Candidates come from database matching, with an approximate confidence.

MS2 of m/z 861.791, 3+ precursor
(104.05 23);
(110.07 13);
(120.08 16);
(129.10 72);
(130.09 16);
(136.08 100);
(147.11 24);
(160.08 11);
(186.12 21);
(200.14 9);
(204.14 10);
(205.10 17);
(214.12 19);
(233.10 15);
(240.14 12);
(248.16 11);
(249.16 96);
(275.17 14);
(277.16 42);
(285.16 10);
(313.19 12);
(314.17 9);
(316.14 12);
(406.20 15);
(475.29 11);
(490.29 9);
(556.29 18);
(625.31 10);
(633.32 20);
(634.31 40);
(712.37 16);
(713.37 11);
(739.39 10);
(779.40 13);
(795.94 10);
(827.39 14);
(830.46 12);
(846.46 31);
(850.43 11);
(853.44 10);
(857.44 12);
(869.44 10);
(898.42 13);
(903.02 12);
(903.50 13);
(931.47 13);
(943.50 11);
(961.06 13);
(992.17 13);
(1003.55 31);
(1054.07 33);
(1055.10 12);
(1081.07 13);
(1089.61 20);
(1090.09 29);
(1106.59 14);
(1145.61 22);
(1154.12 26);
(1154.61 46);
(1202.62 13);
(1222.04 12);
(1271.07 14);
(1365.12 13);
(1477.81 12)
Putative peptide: YLEATSNLTLSTSGDLKNLSSLAGK 99%
PTMs: none | Theoretical neutral mass: 2582.3439 Da | Explained intensity: 56% | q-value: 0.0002 | From protein: Uncharacterized protein (C3Y92_12400, A0A4P6HPG7) | Residues: 81-105 | Measured neutral mass: 2582.351 Da
Interpreted peaks: y1-H2O (129.10); y1-NH3 (130.09); Imm-Y (136.08); y1 (147.11); y2-H2O (186.12); y2 (204.14); a2 (249.16); y3 (275.17); b2 (277.16); internal LEA (314.17); b3 (406.20); y5 (475.29); y15++ (739.39); y16++ (795.94); y17++ (846.46); y18++ (903.02); y20++ (1003.55); y21++ (1054.07); y22-NH3++ (1081.07); y22++ (1089.61); b10 (1106.59); y23-NH3++ (1145.61); y23++ (1154.12); y23++ isotope (1154.61); y15 (1477.81)

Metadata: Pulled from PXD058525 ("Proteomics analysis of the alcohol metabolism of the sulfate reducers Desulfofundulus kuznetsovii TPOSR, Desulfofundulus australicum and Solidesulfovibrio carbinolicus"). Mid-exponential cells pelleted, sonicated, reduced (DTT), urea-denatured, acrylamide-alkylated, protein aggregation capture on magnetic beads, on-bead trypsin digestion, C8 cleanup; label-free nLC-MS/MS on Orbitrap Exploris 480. The sample: material: cells; genotype: wild type; treatment: electron donor: ethanol; dose: 20 mM; medium: sulfate basal medium with cobalt and vitamin B12; time: mid-exponential phase. The peptides come from proteins digested with trypsin. Acquisition details: instrument Orbitrap Exploris 480, fragmentation HCD.